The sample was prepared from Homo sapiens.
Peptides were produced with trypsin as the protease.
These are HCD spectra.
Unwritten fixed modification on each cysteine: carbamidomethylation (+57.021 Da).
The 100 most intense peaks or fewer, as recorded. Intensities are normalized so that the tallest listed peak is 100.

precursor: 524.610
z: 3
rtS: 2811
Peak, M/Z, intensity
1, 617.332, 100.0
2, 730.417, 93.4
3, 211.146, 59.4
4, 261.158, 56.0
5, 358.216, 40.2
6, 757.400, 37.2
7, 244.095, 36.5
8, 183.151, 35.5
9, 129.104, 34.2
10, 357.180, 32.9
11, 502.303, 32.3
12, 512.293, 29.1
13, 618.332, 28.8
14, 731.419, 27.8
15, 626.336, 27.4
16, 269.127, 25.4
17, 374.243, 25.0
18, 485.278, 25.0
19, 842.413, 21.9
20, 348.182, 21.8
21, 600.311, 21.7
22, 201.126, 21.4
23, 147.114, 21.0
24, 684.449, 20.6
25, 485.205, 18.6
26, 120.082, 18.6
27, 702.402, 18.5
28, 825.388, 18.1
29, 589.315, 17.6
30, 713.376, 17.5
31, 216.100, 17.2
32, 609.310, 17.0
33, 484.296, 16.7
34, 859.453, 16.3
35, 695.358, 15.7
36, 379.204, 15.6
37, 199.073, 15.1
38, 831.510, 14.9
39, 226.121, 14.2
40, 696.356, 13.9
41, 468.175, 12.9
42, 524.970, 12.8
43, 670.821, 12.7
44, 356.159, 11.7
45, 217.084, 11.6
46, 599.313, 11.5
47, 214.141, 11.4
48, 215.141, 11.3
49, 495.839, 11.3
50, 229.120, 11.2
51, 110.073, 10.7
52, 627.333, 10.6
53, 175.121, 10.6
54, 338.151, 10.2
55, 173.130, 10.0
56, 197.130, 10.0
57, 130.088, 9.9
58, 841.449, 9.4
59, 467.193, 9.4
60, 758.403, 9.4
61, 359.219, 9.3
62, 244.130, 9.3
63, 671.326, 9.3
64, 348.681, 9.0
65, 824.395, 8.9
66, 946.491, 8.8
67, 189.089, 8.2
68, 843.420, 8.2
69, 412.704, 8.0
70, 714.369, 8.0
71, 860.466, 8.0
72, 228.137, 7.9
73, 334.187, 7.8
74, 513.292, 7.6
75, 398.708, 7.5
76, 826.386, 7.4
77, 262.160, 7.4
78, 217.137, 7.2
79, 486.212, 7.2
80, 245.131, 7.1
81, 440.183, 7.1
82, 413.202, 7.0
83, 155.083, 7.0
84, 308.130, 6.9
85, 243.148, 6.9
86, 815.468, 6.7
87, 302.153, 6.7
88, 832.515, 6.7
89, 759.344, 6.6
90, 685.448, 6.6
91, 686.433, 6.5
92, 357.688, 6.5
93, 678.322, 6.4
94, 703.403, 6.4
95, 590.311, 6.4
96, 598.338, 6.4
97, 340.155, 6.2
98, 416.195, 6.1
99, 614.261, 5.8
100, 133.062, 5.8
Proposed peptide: PLFPGNSEIDQINK [firm]
Modifications: none; Molecular formula: C70H110N18O23; Monoisotopic mass: 1570.7991 Da; Bond coverage: 11 of 13; Protein: Cyclin-dependent kinase 11A (CDK11A, Q9UQ88); Organism: Homo sapiens; Order taken from the database: P1-L2, P4-G5
What each peak is:
617.332  y5
730.417  y6
211.146  b2
261.158  y2
358.216  b3
244.095  int(DQ)
183.151  a2
129.104  y1-H2O
357.180  int(IDQ)
502.303  y4
512.293  b5
618.332  y5 isotope
731.419  y6 isotope
626.336  b6
269.127  int(PGN)
374.243  y3
485.278  y4-NH3
842.413  b8
600.311  y5-NH3
201.126  int(ID-CO)
147.114  y1
485.205  int(PGNSE)
120.082  Imm-F
825.388  b8-NH3
713.376  b7
216.100  int(DQ-CO)
609.310  b6-NH3
484.296  y4-H2O
859.453  y7
695.358  b7-H2O
199.073  int(SE-H2O)
696.356  b7-H2O isotope
356.159  int(PGNS)
217.084  int(SE)
229.120  int(ID)
130.088  y1-NH3
841.449  y7-H2O
359.219  b3 isotope
244.130  y2-NH3
824.395  b8-H2O
946.491  y8
189.089  int(SE-CO)
843.420  b8 isotope
228.137  int(IN)
513.292  b5 isotope
826.386  b8-NH3 isotope
262.160  y2 isotope
217.137  int(FP-CO)
486.212  int(PGNSE) isotope
245.131  int(FP)
155.083  int(PG)
243.148  y2-H2O
302.153  int(FPG)
598.338  a6
416.195  int(FPGN)